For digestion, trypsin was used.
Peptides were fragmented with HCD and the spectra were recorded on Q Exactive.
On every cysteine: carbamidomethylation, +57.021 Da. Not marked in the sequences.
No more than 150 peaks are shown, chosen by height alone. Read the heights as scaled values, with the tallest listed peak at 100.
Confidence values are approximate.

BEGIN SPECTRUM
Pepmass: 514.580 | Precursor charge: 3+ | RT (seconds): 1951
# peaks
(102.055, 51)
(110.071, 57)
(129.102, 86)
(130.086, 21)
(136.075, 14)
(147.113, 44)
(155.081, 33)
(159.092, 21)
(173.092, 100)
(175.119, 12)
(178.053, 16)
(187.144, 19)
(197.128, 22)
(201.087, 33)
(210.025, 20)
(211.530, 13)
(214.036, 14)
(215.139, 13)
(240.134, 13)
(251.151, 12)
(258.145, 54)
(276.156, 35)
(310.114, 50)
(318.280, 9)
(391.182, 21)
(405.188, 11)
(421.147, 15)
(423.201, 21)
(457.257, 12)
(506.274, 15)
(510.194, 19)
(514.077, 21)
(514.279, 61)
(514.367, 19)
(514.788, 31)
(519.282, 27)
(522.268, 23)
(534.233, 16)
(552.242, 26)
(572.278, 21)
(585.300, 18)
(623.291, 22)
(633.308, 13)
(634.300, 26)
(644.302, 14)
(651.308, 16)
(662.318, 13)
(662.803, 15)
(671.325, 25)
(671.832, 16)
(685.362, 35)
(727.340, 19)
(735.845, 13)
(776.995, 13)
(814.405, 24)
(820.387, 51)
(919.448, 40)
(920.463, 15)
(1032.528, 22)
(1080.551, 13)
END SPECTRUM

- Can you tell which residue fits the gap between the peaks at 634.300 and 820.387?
  Observed 186.087, residue mass 186.079, matched to tryptophan (W).

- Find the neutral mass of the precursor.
  Neutral mass = 3 × (m/z − 1.00728) = 1540.718 Da.

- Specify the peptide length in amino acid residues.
  The peptide has 13 residues.

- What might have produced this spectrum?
  - AEGDHLVWDKDEK (0.99)

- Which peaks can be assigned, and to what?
  102.055 [immonium E]; 110.071 [immonium H]; 129.102 [y1-H2O]; 130.086 [y1-NH3]; 147.113 [y1]; 159.092 [immonium W]; 173.092 [a2]; 201.087 [b2]; 251.151 [int HL]; 258.145 [y2-H2O]; 276.156 [y2]; 310.114 [int GDH]; 391.182 [y3]; 423.201 [int GDHL]; 510.194 [b5]; 519.282 [y4]; 585.300 [y9(2+)]; 634.300 [y5]; 662.318 [y11-H2O(2+)]; 662.803 [y11-NH3(2+)]; 671.325 [y11(2+)]; 671.832 [y11(2+) isotope]; 727.340 [y12-NH3(2+)]; 735.845 [y12(2+)]; 820.387 [y6]; 919.448 [y7]; 1032.528 [y8]

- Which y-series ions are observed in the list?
  y1, y2, y3, y4, y5, y6, y7, y8, y9, y11 and y12.